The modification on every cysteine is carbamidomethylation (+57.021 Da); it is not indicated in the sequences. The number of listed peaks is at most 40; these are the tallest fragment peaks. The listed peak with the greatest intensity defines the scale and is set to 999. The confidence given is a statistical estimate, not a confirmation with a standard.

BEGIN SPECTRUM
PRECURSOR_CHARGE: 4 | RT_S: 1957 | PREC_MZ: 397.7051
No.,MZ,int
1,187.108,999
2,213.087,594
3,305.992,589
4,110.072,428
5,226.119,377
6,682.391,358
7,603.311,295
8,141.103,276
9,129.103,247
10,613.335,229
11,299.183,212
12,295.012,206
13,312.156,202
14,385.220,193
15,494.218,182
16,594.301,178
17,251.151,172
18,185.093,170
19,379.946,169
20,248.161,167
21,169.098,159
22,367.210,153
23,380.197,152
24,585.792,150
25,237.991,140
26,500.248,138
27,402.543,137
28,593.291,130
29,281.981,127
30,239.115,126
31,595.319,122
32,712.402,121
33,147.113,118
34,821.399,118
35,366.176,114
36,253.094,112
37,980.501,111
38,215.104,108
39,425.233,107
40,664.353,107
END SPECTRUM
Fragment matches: 147.113 (y1), 248.161 (y2), 385.220 (y3), 500.248 (y4), 613.335 (y5), 712.402 (y6), 425.233 (y7^2), 980.501 (y8), 603.311 (y10^2), 402.543 (y10^3), 379.946 (y13^4), 169.098 (b2), 129.103 (y1-18), 367.210 (y3-18), 595.319 (y5-18), 594.301 (y10-18^2), 593.291 (b11-18^2), 141.103 (a2), 312.156 (internal PDV), 366.176 (internal IDH), 494.218 (internal PQMH), 110.072 (H immonium), 380.197 (y13^4 iso1)
Top hit: APDVPQMHVIDHTK 0.99
Chemical formula: C69H110N20O21S
Calculated monoisotopic mass: 1586.7875 Da
Precursor error: +2.4 ppm
Explained intensity: 47%
Bond coverage: 11 of 13
Protein: Glutamine amidotransferase-like class 1 domain-containing protein 3, mitochondrial (GATD3, P0DPI2)
Precursor neutral mass: 1586.791 Da
Residues whose order the peaks leave open: D3-V4, P5-Q6

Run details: Material from Homo sapiens was analysed. Fragmentation = HCD.